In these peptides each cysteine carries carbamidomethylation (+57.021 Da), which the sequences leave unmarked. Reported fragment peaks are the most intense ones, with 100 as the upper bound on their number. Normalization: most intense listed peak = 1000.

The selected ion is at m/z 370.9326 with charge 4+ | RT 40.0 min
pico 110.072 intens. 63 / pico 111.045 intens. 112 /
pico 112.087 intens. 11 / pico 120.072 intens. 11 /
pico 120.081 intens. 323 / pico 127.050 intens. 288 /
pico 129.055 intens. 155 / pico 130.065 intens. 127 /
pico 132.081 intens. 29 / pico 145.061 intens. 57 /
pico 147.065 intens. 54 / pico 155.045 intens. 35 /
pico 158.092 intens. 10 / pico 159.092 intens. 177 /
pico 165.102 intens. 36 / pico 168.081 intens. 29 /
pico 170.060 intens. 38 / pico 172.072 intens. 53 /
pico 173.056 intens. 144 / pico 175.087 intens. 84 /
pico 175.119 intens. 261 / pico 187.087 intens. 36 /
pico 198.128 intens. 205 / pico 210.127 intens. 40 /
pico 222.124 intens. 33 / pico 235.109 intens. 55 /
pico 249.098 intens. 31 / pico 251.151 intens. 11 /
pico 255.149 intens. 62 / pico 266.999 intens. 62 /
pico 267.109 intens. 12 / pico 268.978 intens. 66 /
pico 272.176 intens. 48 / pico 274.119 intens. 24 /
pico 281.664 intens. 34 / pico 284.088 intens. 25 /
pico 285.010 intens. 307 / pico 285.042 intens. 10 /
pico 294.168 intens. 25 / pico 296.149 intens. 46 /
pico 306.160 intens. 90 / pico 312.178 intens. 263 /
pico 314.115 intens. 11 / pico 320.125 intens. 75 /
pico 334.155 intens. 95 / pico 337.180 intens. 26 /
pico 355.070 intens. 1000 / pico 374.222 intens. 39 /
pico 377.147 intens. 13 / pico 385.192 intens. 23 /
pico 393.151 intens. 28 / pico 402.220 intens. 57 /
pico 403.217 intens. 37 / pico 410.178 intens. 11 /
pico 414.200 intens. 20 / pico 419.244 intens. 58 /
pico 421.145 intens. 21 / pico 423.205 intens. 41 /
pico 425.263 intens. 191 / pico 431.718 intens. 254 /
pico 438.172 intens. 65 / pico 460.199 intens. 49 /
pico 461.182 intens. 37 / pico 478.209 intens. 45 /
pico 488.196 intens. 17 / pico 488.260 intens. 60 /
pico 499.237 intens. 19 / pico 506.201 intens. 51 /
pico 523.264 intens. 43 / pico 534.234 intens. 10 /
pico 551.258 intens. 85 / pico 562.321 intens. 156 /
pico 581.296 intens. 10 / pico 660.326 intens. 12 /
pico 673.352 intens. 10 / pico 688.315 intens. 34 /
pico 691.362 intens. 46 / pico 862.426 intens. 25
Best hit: GDFWLGNEHIHR
Posterior probability: 99%
Mods: none | Molecular formula: C67H93N21O18 | Calculated mass: 1479.7007 Da | Precursor mass error: +0.4 ppm | From protein: Angiopoietin-related protein 7 (ANGPTL7, O43827) | Taxon: Homo sapiens | Measured neutral mass: 1479.701 Da | Order not shown by the fragments: G1-D2, G6-N7
Fragment annotation:
  110.072 imm. H
  112.087 imm. R-NH3
  120.081 imm. F
  145.061 a2
  155.045 b2-H2O
  158.092 y1-NH3
  159.092 imm. W
  173.056 b2
  175.119 y1
  281.664 y4²⁺
  294.168 y2-H2O
  312.178 y2
  320.125 b3
  337.180 y5-H2O²⁺
  414.200 LGNE internal
  423.205 y7-NH3²⁺
  425.263 y3
  431.718 y7²⁺
  438.172 GNEH internal
  478.209 a4
  488.196 b4-H2O
  488.260 y8²⁺
  506.201 b4
  562.321 y4
  581.296 y9²⁺
  673.352 y5-H2O
  691.362 y5
  862.426 y7

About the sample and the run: The analysed material came from Homo sapiens. enzyme=trypsin. The fragmentation method was HCD.